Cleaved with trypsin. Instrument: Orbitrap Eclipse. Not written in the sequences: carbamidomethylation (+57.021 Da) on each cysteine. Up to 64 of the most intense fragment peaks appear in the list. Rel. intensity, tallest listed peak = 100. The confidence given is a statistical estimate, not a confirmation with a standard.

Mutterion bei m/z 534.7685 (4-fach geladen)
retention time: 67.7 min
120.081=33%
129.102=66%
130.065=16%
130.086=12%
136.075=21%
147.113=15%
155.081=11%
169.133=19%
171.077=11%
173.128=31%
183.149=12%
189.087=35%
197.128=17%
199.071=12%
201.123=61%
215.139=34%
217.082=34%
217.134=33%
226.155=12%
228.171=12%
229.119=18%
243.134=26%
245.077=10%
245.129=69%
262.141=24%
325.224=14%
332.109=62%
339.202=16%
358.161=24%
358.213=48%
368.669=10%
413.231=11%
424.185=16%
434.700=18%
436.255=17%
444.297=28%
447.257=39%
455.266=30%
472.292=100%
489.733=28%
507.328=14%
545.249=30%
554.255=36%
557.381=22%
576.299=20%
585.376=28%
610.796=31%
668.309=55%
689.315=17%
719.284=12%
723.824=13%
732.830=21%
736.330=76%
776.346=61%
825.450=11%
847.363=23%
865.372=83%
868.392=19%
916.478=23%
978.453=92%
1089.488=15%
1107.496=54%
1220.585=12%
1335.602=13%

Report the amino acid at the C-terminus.
Lysine, K.

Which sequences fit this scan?
KVPFISEDLELECEGKDK, 0.99

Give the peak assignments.
120.081	immonium F
129.102	y1-H2O
130.086	y1-NH3
147.113	y1
169.133	internal VP-CO
173.128	internal IS-CO
189.087	internal SE-CO
197.128	internal VP
199.071	internal SE-H2O
201.123	internal IS
215.139	internal LE-CO
217.082	internal SE
217.134	internal PF-CO
228.171	b2
229.119	internal DL
243.134	internal LE
245.077	internal ED
245.129	internal PF
262.141	y2
325.224	b3
332.109	internal SED
358.161	internal EDL
358.213	internal PFI
368.669	y6 2+
424.185	y7-H2O 2+
444.297	a4
447.257	y4
455.266	b4-NH3
472.292	b4
489.733	y8 2+
545.249	y9-H2O 2+
554.255	y9 2+
557.381	a5
576.299	y5
585.376	b5
610.796	y10 2+
668.309	y11 2+
689.315	internal PFISED
723.824	y12-H2O 2+
732.830	y12 2+
736.330	y6
776.346	y13 2+
847.363	y7-H2O
865.372	y7
916.478	b8
978.453	y8
1089.488	y9-H2O
1107.496	y9
1220.585	y10
1335.602	y11

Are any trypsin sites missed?
Yes, 2; the enzyme did not cut after K1 and K16.